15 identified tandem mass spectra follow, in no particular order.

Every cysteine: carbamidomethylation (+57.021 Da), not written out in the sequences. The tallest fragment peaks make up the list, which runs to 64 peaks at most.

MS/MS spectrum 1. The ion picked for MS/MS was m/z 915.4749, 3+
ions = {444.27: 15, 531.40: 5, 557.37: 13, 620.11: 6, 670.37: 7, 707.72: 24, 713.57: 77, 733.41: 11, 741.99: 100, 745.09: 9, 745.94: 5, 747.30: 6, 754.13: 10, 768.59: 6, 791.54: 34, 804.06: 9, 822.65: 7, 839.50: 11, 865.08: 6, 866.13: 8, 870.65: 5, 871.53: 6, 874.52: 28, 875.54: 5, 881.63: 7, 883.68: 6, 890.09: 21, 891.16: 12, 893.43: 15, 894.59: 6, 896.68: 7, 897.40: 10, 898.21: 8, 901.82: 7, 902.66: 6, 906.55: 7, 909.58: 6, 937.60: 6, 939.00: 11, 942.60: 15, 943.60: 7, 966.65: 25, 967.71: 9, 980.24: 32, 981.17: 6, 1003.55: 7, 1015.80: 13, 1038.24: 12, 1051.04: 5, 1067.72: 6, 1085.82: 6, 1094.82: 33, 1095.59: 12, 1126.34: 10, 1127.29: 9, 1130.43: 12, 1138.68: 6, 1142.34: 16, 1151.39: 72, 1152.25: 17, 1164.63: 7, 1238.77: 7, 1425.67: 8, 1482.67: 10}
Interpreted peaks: 444.27: y_4+; 557.37: y_5+; 620.11: b_14++; 713.57: b_7+; 745.09: y_16-H2O++; 754.13: y_16++; 768.59: b_17++; 804.06: b_18++; 839.50: b_19++; 871.53: b_9+; 890.09: b_20++; 937.60: y_21++; 942.60: b_10+; 943.60: b_10+ 13C; 966.65: y_10+; 967.71: y_10+ 13C; 1038.24: b_24++; 1067.72: y_11+; 1085.82: b_25-H2O++; 1094.82: b_25++; 1138.68: y_12+; 1142.34: b_26-H2O++; 1151.39: b_26++; 1238.77: b_14+
Call: RQAQSAASAAPGAAPAEAATGPAALLPDGR - 0.90
Modifications: none | Mass error: +1.0 ppm | Protein's organism: Chlamydomonas reinhardtii

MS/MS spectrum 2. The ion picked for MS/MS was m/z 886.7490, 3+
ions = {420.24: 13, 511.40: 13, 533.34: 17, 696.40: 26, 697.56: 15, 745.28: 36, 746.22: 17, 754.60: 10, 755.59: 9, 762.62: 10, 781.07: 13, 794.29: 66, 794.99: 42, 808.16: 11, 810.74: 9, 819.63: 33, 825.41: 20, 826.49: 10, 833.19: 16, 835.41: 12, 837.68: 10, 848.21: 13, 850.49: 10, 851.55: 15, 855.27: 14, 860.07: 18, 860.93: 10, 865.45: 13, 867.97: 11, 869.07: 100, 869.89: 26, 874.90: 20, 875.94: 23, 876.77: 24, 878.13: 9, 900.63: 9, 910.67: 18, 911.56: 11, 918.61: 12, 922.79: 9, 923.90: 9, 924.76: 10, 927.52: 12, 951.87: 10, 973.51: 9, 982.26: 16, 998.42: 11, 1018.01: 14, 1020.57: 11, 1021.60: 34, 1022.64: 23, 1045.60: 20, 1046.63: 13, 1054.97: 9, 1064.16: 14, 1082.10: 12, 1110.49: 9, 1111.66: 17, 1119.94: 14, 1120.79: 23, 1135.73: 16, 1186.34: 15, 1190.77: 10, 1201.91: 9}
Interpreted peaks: 420.24: y_3+; 533.34: y_4+; 696.40: y_5+; 697.56: y_5+ 13C; 762.62: b_13++; 819.63: b_14++; 825.41: y_6+; 826.49: y_6+ 13C; 867.97: b_15++; 982.26: b_17++; 1021.60: y_8+; 1022.64: y_8+ 13C; 1045.60: b_9+; 1046.63: b_9+ 13C; 1135.73: y_9+
Call: YAQHFVDALSFDENPVEYLMNR - 0.99
Modifications: none | Mass error: +1.2 ppm | Protein's organism: Chlamydomonas reinhardtii

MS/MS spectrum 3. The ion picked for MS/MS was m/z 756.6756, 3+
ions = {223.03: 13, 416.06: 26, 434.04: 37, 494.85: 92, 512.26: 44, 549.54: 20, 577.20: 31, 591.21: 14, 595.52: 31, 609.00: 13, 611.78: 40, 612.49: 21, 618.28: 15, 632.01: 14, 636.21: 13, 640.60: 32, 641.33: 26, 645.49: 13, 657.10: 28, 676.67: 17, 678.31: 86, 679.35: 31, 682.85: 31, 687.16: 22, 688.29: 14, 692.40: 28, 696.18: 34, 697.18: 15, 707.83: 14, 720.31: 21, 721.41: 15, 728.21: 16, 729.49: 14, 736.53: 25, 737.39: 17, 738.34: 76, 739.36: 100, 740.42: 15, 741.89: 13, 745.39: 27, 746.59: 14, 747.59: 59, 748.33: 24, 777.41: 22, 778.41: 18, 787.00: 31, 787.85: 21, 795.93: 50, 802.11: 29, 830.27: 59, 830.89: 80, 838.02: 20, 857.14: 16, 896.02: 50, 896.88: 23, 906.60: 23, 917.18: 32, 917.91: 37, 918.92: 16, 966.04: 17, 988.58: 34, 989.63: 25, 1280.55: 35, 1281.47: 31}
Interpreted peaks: 494.85: y_9++; 577.20: y_5+; 591.21: b_5-H2O+; 640.60: b_12++; 678.31: y_6+; 679.35: y_6+ 13C; 777.41: y_7+; 787.00: b_15-H2O++; 795.93: b_15++; 802.11: y_15++; 830.27: y_16++; 896.02: y_17++; 988.58: y_9+; 989.63: y_9+ 13C; 1280.55: b_12+; 1281.47: b_12+ 13C
Call: FGSWMGGDRDGNPNVTAETTR - 0.90
Modifications: none | Mass error: +1.1 ppm

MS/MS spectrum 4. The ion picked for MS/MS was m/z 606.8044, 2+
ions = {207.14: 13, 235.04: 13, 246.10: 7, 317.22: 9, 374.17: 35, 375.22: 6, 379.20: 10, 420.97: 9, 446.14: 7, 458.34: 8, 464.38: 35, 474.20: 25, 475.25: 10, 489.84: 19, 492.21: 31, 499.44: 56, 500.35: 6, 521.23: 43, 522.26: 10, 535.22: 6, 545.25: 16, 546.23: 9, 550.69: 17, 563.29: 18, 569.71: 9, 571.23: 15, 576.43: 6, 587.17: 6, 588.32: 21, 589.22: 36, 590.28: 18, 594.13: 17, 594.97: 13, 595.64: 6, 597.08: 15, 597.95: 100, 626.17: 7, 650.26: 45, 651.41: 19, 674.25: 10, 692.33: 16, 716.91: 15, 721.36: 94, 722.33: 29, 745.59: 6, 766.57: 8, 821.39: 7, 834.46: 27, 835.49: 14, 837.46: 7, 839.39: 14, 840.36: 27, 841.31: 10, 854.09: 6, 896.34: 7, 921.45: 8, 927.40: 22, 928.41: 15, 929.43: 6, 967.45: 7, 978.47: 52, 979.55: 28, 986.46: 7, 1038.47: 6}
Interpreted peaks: 207.14: a_2+; 235.04: b_2+; 246.10: y_2+; 317.22: y_3+; 374.17: y_4+; 375.22: y_4+ 13C; 379.20: b_4+; 474.20: b_5-H2O+; 475.25: b_5-H2O+ 13C; 489.84: y_10++; 492.21: b_5+; 521.23: y_5+; 522.26: y_5+ 13C; 535.22: a_6+; 545.25: b_6-H2O+; 563.29: b_6+; 571.23: y_11++; 597.95: parent-H2O++; 650.26: y_6+; 651.41: y_6+ 13C; 674.25: b_7-H2O+; 692.33: b_7+; 721.36: y_7+; 722.33: y_7+ 13C; 821.39: b_8-H2O+; 834.46: y_8+; 835.49: y_8+ 13C; 839.39: b_8+; 896.34: b_9+; 921.45: y_9+; 967.45: b_10+; 978.47: y_10+; 979.55: y_10+ 13C; 1038.47: b_11+
Call: AYGSLAEFGAAR - 0.99
Modifications: none | Mass error: +0.6 ppm | Protein's organism: Chlamydomonas reinhardtii

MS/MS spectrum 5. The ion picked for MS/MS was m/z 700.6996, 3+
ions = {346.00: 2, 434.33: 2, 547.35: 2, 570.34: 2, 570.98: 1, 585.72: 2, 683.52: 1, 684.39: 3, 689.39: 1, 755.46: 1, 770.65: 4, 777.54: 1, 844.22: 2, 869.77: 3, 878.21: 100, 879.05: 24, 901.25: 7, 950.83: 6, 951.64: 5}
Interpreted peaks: 684.39: y_6+; 869.77: y_15++; 950.83: y_16++
Call: AKYNQEQIQELAHISATR - 0.90
Modifications: none | Mass error: +0.5 ppm | Protein's organism: Chlamydomonas reinhardtii

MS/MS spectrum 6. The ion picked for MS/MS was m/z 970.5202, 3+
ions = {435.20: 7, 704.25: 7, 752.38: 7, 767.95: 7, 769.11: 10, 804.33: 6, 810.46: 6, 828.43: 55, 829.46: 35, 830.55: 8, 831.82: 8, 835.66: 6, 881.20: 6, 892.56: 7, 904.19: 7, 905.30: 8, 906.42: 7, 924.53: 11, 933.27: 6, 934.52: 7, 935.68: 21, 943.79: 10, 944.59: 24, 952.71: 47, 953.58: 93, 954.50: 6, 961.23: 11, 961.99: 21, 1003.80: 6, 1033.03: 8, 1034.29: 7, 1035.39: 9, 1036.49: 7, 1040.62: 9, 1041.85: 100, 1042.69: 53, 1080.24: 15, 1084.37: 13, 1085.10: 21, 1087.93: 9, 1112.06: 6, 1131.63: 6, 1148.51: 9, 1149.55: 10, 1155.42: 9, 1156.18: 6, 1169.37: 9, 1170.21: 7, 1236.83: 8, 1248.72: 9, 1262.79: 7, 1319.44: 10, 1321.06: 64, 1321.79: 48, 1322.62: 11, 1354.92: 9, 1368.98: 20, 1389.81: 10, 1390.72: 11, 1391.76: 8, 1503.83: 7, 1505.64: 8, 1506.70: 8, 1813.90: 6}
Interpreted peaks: 752.38: b_14++; 810.46: y_7-H2O+; 828.43: y_7+; 829.46: y_7+ 13C; 831.82: y_15++; 935.68: b_17++; 943.79: y_8+; 1003.80: y_18++; 1033.03: b_19-NH3++ or b_19-H2O++; 1040.62: y_9+; 1041.85: b_19++; 1085.10: b_20++; 1112.06: y_20++; 1155.42: y_21++; 1169.37: b_22++; 1236.83: y_22++; 1248.72: b_11+; 1321.06: y_24++; 1389.81: y_12-NH3+ or y_25-H2O++; 1390.72: b_13+; 1391.76: b_13+ 13C; 1503.83: b_14+
Call: LRPAYSSECAIAAIPLRPDSPAWLVR - 0.99
Modifications: only the fixed ones | Mass error: +0.2 ppm | Protein's organism: Chlamydomonas reinhardtii

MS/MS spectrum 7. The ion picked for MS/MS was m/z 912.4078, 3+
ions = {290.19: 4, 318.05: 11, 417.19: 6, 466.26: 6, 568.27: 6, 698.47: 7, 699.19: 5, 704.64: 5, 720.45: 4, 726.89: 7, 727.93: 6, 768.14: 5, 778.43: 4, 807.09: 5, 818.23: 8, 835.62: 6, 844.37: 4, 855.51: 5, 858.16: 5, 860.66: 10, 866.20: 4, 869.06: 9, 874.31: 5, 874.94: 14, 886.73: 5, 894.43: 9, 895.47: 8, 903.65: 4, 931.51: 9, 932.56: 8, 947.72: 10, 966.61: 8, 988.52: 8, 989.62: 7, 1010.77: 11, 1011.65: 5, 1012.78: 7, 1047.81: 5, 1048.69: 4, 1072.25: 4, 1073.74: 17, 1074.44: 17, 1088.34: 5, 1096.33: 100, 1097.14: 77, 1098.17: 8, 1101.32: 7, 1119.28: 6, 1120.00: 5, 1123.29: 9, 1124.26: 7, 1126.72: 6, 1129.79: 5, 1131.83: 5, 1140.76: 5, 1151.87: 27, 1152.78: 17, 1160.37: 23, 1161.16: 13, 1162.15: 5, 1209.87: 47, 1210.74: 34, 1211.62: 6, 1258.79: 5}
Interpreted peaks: 290.19: a_2+; 318.05: b_2+; 417.19: b_3+; 720.45: y_8+; 778.43: y_17++; 835.62: y_19++; 869.06: y_27+++; 931.51: y_11+; 947.72: y_21++; 988.52: y_12+; 1096.33: y_24++; 1151.87: y_13+ or y_25-NH3++; 1160.37: y_25++; 1209.87: y_26++
Call: MWVQPAESHGGPYSGYGPGGGYGGGGPR - 0.99
Modifications: none | Mass error: +1.2 ppm | Protein's organism: Chlamydomonas reinhardtii

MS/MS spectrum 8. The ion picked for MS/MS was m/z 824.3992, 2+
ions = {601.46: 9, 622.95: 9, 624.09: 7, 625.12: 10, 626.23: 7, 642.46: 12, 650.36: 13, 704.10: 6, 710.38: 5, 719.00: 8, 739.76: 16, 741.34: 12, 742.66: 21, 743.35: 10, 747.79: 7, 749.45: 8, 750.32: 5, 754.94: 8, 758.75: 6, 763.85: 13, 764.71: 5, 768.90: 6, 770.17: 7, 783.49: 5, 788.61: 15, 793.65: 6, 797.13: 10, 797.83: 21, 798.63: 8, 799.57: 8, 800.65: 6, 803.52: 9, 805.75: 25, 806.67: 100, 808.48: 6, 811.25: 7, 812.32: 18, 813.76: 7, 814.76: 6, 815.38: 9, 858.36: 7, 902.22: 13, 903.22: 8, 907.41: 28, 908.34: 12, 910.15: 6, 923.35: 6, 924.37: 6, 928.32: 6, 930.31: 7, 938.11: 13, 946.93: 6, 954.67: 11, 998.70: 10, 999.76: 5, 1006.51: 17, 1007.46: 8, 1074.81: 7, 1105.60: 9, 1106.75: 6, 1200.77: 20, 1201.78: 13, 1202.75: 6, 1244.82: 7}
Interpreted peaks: 642.46: b_6+; 650.36: y_7+; 741.34: b_7+; 749.45: y_8+; 815.38: parent-H2O++; 907.41: y_10+; 908.34: y_10+ 13C; 998.70: b_10+; 999.76: b_10+ 13C; 1006.51: y_11+; 1007.46: y_11+ 13C; 1105.60: y_12+; 1106.75: y_12+ 13C
Call: WGLGEVVSAVCGGSGGR - 0.90
Modifications: only the fixed ones | Mass error: +0.2 ppm | Protein's organism: Chlamydomonas reinhardtii

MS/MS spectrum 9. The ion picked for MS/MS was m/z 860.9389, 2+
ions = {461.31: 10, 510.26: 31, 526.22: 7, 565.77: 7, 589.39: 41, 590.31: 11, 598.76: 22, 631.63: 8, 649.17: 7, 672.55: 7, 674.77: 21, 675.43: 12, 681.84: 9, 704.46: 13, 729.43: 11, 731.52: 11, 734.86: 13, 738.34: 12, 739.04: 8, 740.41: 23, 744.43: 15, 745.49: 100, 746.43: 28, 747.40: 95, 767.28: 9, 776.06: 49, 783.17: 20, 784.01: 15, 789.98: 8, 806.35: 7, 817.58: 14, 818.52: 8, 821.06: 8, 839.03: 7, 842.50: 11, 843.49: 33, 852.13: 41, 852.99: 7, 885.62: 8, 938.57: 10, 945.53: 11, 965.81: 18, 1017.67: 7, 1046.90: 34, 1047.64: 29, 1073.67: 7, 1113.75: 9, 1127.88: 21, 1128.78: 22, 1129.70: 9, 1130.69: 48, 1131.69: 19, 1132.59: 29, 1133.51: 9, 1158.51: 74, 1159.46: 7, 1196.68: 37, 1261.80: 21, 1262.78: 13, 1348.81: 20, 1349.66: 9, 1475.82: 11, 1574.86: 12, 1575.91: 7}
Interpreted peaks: 461.31: y_4+; 565.77: y_10++; 589.39: y_5+; 590.31: y_5+ 13C; 631.63: y_11++; 704.46: y_6+; 740.41: y_13++; 776.06: y_14++; 817.58: y_7+; 818.52: y_7+ 13C; 852.13: parent-H2O++; 945.53: y_8+; 1017.67: b_10+; 1073.67: y_9+; 1130.69: y_10+; 1131.69: y_10+ 13C; 1132.59: b_11+; 1133.51: b_11+ 13C; 1261.80: y_11+; 1262.78: y_11+ 13C; 1348.81: y_12+; 1349.66: y_12+ 13C; 1475.82: b_14+; 1574.86: b_15+; 1575.91: b_15+ 13C
Call: GIAMSMGQQLDKNTVK - 0.99
Modifications: none | Mass error: -0.9 ppm | Protein's organism: Chlamydomonas reinhardtii

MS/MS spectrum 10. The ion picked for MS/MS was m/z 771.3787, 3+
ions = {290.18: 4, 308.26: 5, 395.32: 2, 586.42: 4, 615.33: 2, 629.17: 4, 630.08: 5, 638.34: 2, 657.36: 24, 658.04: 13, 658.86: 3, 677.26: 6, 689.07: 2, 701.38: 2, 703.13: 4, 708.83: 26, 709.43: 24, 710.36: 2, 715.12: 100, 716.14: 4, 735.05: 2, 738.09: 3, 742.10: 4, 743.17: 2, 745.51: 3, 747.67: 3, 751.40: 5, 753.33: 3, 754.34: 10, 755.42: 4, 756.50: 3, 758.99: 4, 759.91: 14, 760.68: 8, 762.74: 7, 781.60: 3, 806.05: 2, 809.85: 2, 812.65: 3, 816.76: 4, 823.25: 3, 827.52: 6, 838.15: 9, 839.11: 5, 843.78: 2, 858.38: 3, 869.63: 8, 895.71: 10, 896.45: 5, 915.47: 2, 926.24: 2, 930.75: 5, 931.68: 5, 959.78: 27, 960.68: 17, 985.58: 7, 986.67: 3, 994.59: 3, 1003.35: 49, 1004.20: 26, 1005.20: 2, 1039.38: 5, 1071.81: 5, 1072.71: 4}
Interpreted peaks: 290.18: b_3-H2O+; 308.26: b_3+; 395.32: b_4+; 638.34: b_7+; 708.83: y_22-H2O+++; 715.12: y_22+++; 751.40: b_8+; 838.15: y_17++; 895.71: y_18++; 959.78: y_20++; 1003.35: y_21++
Call: AVHSGADLSASASAAGNRIPGSCR - 0.90
Modifications: only the fixed ones | Mass error: +2.4 ppm

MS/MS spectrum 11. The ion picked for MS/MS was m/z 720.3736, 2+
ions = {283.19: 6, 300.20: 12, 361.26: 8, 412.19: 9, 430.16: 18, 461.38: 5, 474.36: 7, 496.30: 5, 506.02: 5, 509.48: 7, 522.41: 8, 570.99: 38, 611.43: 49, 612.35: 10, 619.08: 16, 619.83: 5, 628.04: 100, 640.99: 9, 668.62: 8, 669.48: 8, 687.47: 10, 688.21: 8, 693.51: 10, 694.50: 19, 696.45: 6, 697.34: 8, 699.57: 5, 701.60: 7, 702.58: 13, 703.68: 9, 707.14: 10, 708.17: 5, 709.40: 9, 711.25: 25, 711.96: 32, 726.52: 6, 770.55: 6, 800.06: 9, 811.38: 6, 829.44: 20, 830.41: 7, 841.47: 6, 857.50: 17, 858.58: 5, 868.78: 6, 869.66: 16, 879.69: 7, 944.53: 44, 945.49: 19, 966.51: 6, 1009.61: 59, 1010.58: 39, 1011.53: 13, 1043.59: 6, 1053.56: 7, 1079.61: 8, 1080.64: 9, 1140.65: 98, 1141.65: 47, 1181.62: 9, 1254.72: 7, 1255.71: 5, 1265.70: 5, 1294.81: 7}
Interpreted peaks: 283.19: b_3-NH3+; 300.20: b_3+; 361.26: y_3+; 474.36: y_4+; 496.30: b_5+; 522.41: y_9++; 570.99: y_10++; 611.43: y_5+; 612.35: y_5+ 13C; 619.08: y_11-H2O++; 628.04: y_11++; 696.45: b_7-H2O+; 697.34: b_7-NH3+; 709.40: y_6-NH3+; 711.25: parent-H2O++; 726.52: y_6+; 811.38: b_8-H2O+; 829.44: b_8+; 830.41: b_8+ 13C; 857.50: y_7+; 858.58: y_7+ 13C; 944.53: y_8+; 945.49: y_8+ 13C; 966.51: b_9+; 1043.59: y_9+; 1079.61: b_10+; 1140.65: y_10+; 1141.65: y_10+ 13C; 1254.72: y_11+; 1255.71: y_11+ 13C; 1265.70: b_12+
Call: GKNPVSMDHLSVR - 0.99
Modifications: none | Mass error: -1.7 ppm | Protein's organism: Chlamydomonas reinhardtii

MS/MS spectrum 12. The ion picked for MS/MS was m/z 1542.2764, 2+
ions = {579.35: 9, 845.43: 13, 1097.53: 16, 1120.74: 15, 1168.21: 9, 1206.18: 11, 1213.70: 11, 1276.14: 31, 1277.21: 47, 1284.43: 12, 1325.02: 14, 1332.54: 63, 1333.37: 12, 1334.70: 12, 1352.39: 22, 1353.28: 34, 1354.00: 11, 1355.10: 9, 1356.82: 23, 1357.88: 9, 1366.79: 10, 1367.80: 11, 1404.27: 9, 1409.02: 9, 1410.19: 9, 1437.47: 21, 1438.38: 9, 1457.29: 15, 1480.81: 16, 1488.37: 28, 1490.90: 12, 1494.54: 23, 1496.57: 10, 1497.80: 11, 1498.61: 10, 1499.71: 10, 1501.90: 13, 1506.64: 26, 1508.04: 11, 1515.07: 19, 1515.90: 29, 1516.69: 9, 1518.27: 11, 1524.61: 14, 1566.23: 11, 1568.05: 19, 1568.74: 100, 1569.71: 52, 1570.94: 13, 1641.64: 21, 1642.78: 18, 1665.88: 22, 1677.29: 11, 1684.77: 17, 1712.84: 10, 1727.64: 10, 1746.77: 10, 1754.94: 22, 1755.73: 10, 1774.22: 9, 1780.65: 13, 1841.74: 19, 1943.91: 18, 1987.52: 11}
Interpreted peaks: 579.35: y_4+; 845.43: b_7+; 1097.53: y_10+; 1356.82: y_13+; 1357.88: y_13+ 13C; 1497.80: b_14-H2O+; 1498.61: b_14-H2O+ 13C; 1515.90: b_14+; 1568.74: y_15+; 1569.71: y_15+ 13C; 1754.94: y_16+; 1841.74: y_17+
Call: LVLYVQEPGAATSWPDSTAGGTGFVQIYR - 0.90
Modifications: none | Mass error: -0.6 ppm | Protein's organism: Chlamydomonas reinhardtii

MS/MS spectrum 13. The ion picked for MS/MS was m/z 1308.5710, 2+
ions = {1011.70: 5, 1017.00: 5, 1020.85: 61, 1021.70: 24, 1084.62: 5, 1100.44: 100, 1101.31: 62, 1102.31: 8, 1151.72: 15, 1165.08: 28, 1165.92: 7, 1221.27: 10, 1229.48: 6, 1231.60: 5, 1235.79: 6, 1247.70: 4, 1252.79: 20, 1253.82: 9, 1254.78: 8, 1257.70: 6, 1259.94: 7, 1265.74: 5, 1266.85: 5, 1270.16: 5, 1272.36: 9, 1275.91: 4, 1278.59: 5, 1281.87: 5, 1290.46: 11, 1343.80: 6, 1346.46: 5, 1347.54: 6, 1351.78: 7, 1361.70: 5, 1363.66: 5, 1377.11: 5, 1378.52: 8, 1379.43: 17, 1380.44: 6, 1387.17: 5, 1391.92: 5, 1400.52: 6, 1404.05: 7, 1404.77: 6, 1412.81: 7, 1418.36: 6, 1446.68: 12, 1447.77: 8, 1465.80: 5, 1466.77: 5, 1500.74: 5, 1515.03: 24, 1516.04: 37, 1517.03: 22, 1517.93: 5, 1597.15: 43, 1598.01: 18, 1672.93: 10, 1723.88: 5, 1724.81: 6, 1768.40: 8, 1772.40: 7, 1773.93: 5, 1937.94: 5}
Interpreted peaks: 1151.72: y_10+; 1235.79: y_11-NH3+; 1247.70: b_11-H2O+; 1252.79: y_11+; 1253.82: y_11+ 13C; 1265.74: b_11+; 1266.85: b_11+ 13C; 1351.78: y_12+; 1465.80: b_13+; 1466.77: b_13+ 13C; 1515.03: y_13+; 1672.93: y_15+; 1773.93: y_16+
Call: DFDASCFTGTYVTGDIDEAYLQK - 0.90
Modifications: only the fixed ones | Mass error: -3.8 ppm | Protein's organism: Chlamydomonas reinhardtii

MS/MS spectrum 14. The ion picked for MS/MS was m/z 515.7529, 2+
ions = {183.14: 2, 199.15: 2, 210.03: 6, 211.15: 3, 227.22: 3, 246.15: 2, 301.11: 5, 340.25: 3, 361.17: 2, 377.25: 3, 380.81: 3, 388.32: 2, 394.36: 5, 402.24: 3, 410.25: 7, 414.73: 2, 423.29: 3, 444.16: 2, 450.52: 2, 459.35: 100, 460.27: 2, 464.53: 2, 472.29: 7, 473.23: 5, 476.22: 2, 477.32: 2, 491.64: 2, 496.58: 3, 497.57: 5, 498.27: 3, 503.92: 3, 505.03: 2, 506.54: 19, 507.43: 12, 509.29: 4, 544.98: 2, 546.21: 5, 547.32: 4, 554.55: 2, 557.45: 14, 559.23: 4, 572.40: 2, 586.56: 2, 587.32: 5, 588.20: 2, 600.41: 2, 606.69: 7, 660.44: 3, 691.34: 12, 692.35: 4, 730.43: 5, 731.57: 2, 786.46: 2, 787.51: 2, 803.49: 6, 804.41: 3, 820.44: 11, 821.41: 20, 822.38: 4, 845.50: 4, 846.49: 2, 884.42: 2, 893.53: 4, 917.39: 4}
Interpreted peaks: 183.14: a_2+; 246.15: y_2+; 340.25: b_3+; 377.25: y_3+; 459.35: y_8++; 691.34: y_6+; 692.35: y_6+ 13C; 820.44: y_7+; 917.39: y_8+
Call: LPEGQEMAR - 0.99
Modifications: none | Mass error: -0.1 ppm | Protein's organism: Chlamydomonas reinhardtii

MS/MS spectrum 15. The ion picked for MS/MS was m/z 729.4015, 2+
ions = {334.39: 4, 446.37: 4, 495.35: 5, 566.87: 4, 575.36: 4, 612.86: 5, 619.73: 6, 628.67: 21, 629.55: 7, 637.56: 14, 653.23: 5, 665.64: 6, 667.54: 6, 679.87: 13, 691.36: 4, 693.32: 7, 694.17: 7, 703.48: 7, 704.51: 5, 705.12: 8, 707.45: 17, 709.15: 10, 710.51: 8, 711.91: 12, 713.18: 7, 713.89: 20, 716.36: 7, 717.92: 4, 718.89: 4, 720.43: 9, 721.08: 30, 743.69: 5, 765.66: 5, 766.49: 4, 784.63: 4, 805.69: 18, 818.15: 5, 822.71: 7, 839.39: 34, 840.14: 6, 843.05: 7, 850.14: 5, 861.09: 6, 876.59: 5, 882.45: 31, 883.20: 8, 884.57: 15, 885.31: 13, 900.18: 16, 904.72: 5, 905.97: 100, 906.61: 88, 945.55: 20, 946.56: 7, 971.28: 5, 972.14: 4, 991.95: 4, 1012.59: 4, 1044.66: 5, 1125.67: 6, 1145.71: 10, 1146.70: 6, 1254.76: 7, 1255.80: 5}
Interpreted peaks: 446.37: y_4+; 495.35: b_5-H2O+; 575.36: y_5+; 637.56: y_11++; 703.48: y_6+; 720.43: parent-H2O++; 945.55: y_8+; 946.56: y_8+ 13C; 1012.59: b_9+; 1044.66: y_9+; 1125.67: b_10+; 1145.71: y_10+; 1146.70: y_10+ 13C; 1254.76: b_11+
Call: AIQTVNQKEIEGK - 0.99
Modifications: none | Mass error: -0.1 ppm | Protein's organism: Chlamydomonas reinhardtii

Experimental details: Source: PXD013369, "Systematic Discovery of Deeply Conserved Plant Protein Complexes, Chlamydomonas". The sample derives from Chlamydomonas reinhardtii. Digestion enzyme: trypsin. Fragment m/z values are accurate only to about 0.5.